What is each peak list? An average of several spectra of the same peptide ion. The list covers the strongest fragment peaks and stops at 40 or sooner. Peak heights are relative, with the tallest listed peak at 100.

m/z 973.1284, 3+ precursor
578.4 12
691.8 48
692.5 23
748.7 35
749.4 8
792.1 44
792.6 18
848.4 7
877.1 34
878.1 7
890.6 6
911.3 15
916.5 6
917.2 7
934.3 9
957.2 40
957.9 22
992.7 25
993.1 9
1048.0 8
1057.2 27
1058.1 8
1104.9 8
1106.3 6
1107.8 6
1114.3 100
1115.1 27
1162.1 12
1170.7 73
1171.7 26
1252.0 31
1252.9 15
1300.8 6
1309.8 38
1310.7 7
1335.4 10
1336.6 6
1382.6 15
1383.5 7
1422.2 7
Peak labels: 1382.6 y11, 691.8 y11^2, 748.7 y12^2, 792.1 y13^2, 848.4 y14^2, 877.1 y15^2, 957.2 y16^2, 992.7 y17^2, 1057.2 y18^2, 1114.3 y19^2, 1170.7 y20^2, 1252.0 y21^2, 1309.8 y22^2, 911.3 y23^3, 934.3 b8, 1335.4 b12, 1048.0 y18-H2O^2, 1104.9 y19-H2O^2, 916.5 b8-H2O, 917.2 b8-NH3, 1336.6 b12 13C, 1383.5 y11 13C
Ranked matches:
* ADIDYLNEAC[Carbamidomethyl]GLSLPEDEIC[Carbamidomethyl]HLLTR 99%
Mods: carbamidomethylation on C10 and carbamidomethylation on C20 | Calculated mass: 2916.3634 Da | Matched intensity: 73% | From protein: Phenylalanine--tRNA ligase beta subunit (frs1, O42849) | Taxon: Schizosaccharomyces pombe | Residues the ladder does not order: A1-D2, P15-R25

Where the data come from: Species: Schizosaccharomyces pombe. The method of fragmentation was CID. The fragment scans are low resolution (about ±0.5 m/z).